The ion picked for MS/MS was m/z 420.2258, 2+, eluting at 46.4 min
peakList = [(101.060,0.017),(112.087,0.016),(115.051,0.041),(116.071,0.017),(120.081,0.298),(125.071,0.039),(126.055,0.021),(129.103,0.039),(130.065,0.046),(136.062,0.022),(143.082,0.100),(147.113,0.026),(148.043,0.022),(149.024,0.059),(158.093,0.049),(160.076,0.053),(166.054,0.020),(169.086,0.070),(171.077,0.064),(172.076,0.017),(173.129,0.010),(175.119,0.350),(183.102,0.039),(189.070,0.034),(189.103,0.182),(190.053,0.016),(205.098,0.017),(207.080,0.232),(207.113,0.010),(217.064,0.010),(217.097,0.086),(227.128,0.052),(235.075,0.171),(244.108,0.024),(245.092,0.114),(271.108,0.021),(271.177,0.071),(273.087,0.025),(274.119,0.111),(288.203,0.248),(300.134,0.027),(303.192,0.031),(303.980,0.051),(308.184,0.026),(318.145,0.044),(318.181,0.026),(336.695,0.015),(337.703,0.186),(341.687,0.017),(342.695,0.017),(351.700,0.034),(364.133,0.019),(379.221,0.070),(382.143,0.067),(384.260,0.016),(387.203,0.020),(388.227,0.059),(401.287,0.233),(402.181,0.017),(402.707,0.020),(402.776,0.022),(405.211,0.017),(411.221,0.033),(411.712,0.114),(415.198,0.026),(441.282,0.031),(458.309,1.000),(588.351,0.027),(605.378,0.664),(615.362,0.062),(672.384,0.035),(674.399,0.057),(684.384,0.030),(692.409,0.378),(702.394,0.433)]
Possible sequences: {"M[+15.9949]SFGLLR": 0.99}
Molecular formula: C37H62N10O10S | Theoretical neutral mass: 838.4371 Da | Precursor mass error: -0.1 ppm | Matched intensity: 67% | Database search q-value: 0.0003 | Organism: Mus musculus | Measured neutral mass: 838.437 Da | Stretches of unproven order: none
Identified fragments: {"112.087": "immonium R-NH3", "120.081": "immonium F", "158.093": "y1-NH3", "171.077": "b2-CH4SO", "175.119": "y1", "205.098": "int(FG)", "207.080": "a2", "217.064": "b2-H2O", "235.075": "b2", "271.177": "y2-NH3", "288.203": "y2", "303.192": "y5++", "318.145": "b3-CH4SO", "318.181": "int(FGL)", "337.703": "y6-H2O++", "364.133": "b3-H2O", "382.143": "b3", "384.260": "y3-NH3", "388.227": "parent-CH4SO++", "401.287": "y3", "405.211": "int(SFGL)", "411.221": "parent-H2O++", "411.712": "parent-NH3++", "441.282": "y4-NH3", "458.309": "y4", "588.351": "y5-NH3", "605.378": "y5", "674.399": "y6-H2O", "692.409": "y6"}

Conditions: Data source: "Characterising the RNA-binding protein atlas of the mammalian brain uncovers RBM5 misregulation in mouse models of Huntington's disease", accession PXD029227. Organism of origin: Mus musculus. The sample: material: brain hemisphere dissociated cells; genotype: wild type (R6/2 littermate); treatment: UV cross-linked (254 nm); extract: oligo(dT) pull-down of RNA-bound peptides; method: Q Exactive HF, C18 nanoLC, DDA. The protein sample was treated with trypsin for digestion. Fragmentation type: HCD.